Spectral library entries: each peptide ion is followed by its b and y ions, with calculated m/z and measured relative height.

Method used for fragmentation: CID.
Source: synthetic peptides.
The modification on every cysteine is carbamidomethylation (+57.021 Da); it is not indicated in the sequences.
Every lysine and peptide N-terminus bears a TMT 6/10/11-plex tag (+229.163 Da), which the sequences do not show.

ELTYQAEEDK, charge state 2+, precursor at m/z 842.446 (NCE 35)
359.213=42 b(1), 376.276=96 y(1), 472.297=29 b(2), 474.745=2 y(6)^2+
491.303=21 y(2), 556.277=2 y(7)^2+, 573.345=37 b(3), 606.801=2 y(8)^2+
620.345=32 y(3), 663.343=3 y(9)^2+, 736.408=32 b(4), 749.388=27 y(4)
820.425=81 y(5), 864.466=40 b(5), 935.504=23 b(6), 948.484=23 y(6)
1064.546=28 b(7), 1111.547=38 y(7), 1193.589=20 b(8), 1212.595=41 y(8)
1308.616=100 b(9), 1325.679=32 y(9)

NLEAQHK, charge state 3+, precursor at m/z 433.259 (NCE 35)
257.171=80 y(2)^2+, 321.200=3 y(3)^2+, 344.213=8 b(1), 356.719=42 y(4)^2+
376.276=100 y(1), 421.240=8 y(5)^2+, 457.297=20 b(2), 461.751=37 b(6)^2+
477.782=14 y(6)^2+, 513.335=83 y(2), 586.340=82 b(3), 641.393=3 y(3)
657.377=37 b(4), 712.430=2 y(4), 785.435=48 b(5)

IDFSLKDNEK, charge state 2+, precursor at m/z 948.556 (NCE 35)
343.254=5 b(1), 376.276=19 y(1), 458.281=38 b(2), 505.318=3 y(2)
546.327=2 y(5)^2+, 581.865=2 b(6)^2+, 602.869=2 y(6)^2+, 605.350=8 b(3)
619.361=85 y(3), 639.379=30 b(7)^2+, 646.385=4 y(7)^2+, 692.382=7 b(4)
696.400=3 b(8)^2+, 719.919=99 y(8)^2+, 734.388=18 y(4), 760.922=16 b(9)^2+
777.432=19 y(9)^2+, 805.466=9 b(5), 1091.646=15 y(5), 1162.724=15 b(6)
1204.730=8 y(6), 1277.751=100 b(7), 1291.762=16 y(7), 1391.793=8 b(8)
1438.831=49 y(8), 1520.836=25 b(9), 1553.858=25 y(9)

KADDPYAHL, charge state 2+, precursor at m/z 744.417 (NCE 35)
269.161=6 y(2), 340.198=4 y(3), 444.763=21 b(4)^2+, 503.261=1 y(4)
574.821=8 b(6)^2+, 587.428=4 b(1), 600.314=76 y(5), 610.340=29 b(7)^2+
658.465=2 b(2), 678.869=32 b(8)^2+, 715.341=13 y(6), 773.492=34 b(3)
888.519=100 b(4), 901.405=1 y(8), 1148.635=6 b(6), 1219.672=21 b(7)

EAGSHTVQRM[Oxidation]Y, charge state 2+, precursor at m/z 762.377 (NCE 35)
329.117=3 y(2), 359.213=47 b(1), 407.200=5 y(6)^2+, 430.250=22 b(2)
485.218=12 y(3), 487.271=13 b(3), 520.272=12 b(8)^2+, 547.756=2 y(9)^2+
574.303=18 b(4), 583.275=8 y(10)^2+, 598.323=100 b(9)^2+, 613.276=18 y(4)
671.840=53 b(10)^2+, 711.362=32 b(5), 712.345=57 y(5), 812.410=22 b(6)
813.392=17 y(6), 911.478=30 b(7), 950.451=15 y(7), 1037.483=8 y(8)
1039.537=22 b(8), 1094.505=20 y(9), 1165.542=40 y(10), 1195.638=5 b(9)